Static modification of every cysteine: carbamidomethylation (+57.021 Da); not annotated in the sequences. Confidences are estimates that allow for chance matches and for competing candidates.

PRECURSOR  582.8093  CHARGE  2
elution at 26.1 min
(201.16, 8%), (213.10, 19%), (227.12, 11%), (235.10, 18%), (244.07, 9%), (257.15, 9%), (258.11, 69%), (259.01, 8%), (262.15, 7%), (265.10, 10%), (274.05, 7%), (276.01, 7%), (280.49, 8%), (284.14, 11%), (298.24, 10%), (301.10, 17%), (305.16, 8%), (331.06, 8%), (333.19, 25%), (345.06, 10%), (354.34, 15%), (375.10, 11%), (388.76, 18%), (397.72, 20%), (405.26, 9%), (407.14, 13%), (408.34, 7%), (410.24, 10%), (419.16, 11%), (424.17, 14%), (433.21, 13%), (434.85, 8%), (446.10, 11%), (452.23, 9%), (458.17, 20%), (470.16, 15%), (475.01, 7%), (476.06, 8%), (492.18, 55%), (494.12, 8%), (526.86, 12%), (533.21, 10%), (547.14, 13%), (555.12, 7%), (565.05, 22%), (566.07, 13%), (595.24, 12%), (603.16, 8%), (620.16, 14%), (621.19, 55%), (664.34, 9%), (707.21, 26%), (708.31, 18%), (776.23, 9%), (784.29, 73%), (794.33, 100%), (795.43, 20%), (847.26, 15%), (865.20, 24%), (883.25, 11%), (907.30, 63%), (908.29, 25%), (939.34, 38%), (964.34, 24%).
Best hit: TGVISSSSIGEK (confidence 99%)
Mass error: +0.6 ppm
Matched intensity: 37%
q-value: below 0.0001
Organism: Bacillus subtilis
Measured neutral mass: 1163.604 Da
Peaks accounted for:
| m/z | ion |
|---|---|
| 258.11 | b_3 |
| 276.01 | y_2 |
| 333.19 | y_3 |
| 354.34 | y_7^2+ |
| 397.72 | y_8^2+ |
| 446.10 | y_4 |
| 458.17 | b_5 |
| 533.21 | y_5 |
| 603.16 | y_6-NH3 |
| 620.16 | y_6 |
| 707.21 | y_7 |
| 794.33 | y_8 |
| 795.43 | y_8 13C |
| 907.30 | y_9 |
| 908.29 | y_9 13C |

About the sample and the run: The sample comes from Bacillus subtilis subsp. subtilis NCIB 3610 = ATCC 6051 = DSM 10. Conditions of this sample: strain: NCIB 3610; material: pellicle biofilm cells; time: 32 h. The digesting enzyme was trypsin. The fragments were produced by HCD. Fragment tolerance: 0.5 m/z.